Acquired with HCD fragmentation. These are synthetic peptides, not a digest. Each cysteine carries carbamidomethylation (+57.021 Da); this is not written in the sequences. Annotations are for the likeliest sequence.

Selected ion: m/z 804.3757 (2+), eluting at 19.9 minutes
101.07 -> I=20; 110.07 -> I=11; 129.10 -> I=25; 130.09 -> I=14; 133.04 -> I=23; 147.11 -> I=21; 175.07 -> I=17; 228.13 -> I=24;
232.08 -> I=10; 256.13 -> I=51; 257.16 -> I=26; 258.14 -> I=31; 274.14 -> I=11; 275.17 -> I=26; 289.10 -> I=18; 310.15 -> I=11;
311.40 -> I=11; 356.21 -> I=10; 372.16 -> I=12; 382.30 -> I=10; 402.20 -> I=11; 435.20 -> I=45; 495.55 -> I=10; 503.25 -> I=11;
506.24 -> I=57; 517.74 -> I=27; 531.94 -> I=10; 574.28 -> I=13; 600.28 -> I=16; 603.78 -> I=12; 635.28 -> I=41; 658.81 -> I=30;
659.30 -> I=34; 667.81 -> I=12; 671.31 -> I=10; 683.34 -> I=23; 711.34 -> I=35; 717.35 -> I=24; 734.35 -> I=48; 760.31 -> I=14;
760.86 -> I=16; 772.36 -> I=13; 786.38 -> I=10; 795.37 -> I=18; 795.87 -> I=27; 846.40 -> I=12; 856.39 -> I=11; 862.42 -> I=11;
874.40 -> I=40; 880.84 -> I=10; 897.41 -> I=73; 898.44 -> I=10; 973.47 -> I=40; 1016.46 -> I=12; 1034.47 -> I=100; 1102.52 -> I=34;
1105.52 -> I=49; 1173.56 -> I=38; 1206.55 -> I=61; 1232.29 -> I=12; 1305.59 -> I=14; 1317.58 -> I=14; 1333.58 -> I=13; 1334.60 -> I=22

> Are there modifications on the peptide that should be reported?
Negative.

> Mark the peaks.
[(147.11, "y1 +K"), (275.17, "y2 +Q"), (435.20, "y3 +C"), (506.24, "y4 +A"), (635.28, "y5 +E"), (734.35, "y6 +V"), (897.41, "y7 +Y"), (1034.47, "y8 +H"), (517.74, "y8++"), (1105.52, "y9 +A"), (1206.55, "y10 +T"), (603.78, "y10++"), (1334.60, "y11 +Q"), (667.81, "y11++"), (717.35, "y12++ +V"), (760.86, "y13++ +S"), (175.07, "b2 +SS"), (274.14, "b3 +V"), (402.20, "b4 +Q"), (503.25, "b5 +T"), (574.28, "b6 +A"), (711.34, "b7 +H"), (874.40, "b8 +Y"), (973.47, "b9 +V"), (1102.52, "b10 +E"), (1173.56, "b11 +A"), (1333.58, "b12 +C"), (129.10, "y1-H2O"), (130.09, "y1-NH3"), (257.16, "y2-H2O"), (258.14, "y2-NH3"), (1016.46, "y8-H2O"), (1317.58, "y11-NH3"), (658.81, "y11-H2O++"), (659.30, "y11-NH3++"), (256.13, "b3-H2O"), (856.39, "b8-H2O"), (1305.59, "a12"), (795.37, "parent-H2O++"), (795.87, "parent-NH3++"), (228.13, "internal VQ"), (232.08, "internal AC"), (289.10, "internal CQ"), (372.16, "internal AHY"), (101.07, "immonium Q"), (110.07, "immonium H"), (133.04, "immonium C(cam)")]

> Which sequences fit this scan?
SSVQTAHYVEACQK (99%)